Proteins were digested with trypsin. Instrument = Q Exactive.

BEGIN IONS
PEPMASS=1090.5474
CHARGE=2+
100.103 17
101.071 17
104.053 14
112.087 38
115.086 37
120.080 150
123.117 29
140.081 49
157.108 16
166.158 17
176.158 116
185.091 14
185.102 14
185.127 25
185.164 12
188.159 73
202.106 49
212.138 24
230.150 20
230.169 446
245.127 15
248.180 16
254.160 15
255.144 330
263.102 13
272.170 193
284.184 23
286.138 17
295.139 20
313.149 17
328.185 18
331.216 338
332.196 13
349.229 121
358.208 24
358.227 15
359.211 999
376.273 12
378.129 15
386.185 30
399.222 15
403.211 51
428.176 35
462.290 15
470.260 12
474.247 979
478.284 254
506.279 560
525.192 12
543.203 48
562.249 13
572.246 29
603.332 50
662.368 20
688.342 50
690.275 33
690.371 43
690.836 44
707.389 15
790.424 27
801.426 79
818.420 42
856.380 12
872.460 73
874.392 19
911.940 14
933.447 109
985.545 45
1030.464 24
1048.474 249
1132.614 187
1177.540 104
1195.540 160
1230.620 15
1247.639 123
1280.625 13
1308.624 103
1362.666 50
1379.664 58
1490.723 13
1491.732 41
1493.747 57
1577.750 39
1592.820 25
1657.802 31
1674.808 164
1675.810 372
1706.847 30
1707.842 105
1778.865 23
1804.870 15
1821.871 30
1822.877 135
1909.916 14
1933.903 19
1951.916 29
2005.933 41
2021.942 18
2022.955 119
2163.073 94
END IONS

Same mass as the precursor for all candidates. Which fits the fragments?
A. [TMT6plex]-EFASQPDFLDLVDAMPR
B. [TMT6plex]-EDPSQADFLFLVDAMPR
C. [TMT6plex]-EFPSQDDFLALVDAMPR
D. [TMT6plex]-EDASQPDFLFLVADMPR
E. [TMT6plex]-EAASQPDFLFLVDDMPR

Select C ([TMT6plex]-EFPSQDDFLALVDAMPR).

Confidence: very high
Fragment assignments: [(359.211, "b1+"), (474.247, "y4+"), (506.279, "b2+"), (230.169, "intact tag"), (331.216, "a1+"), (255.144, "y2-NH3+"), (478.284, "a2+"), (1048.474, "b7+"), (272.170, "y2+"), (1132.614, "y10+"), (1674.808, "y15+"), (1195.540, "b8+"), (120.080, "Imm-F"), (1247.639, "y11+"), (933.447, "b6+"), (1177.540, "b8-H2O+"), (1308.624, "b9+"), (801.426, "y7+"), (872.460, "y8+"), (1379.664, "b10+"), (403.211, "y3+"), (603.332, "b3+"), (1362.666, "y12+"), (688.342, "y6+"), (543.203, "internal PSQDD"), (985.545, "y9+"), (818.420, "b5+"), (1577.750, "y14+"), (112.087, "Imm-R-NH3"), (428.176, "internal PSQD"), (690.275, "internal PSQDDF"), (1821.871, "y16+"), (1706.847, "b13+"), (386.185, "y3-NH3+"), (572.246, "y5-NH3+"), (790.424, "a5+"), (185.127, "internal LA"), (1030.464, "b7-H2O+"), (295.139, "internal PSQ-H2O"), (328.185, "internal LVD"), (101.071, "Imm-Q"), (313.149, "internal PSQ"), (286.138, "internal VDA"), (157.108, "y1-H2O+"), (245.127, "internal FP"), (254.160, "y2-H2O+"), (1230.620, "y11-NH3+"), (399.222, "internal ALVD"), (378.129, "internal DDF"), (185.091, "internal PS"), (104.053, "Imm-M"), (1280.625, "a9+"), (1490.723, "y13+"), (332.196, "internal FLA"), (263.102, "internal DF")]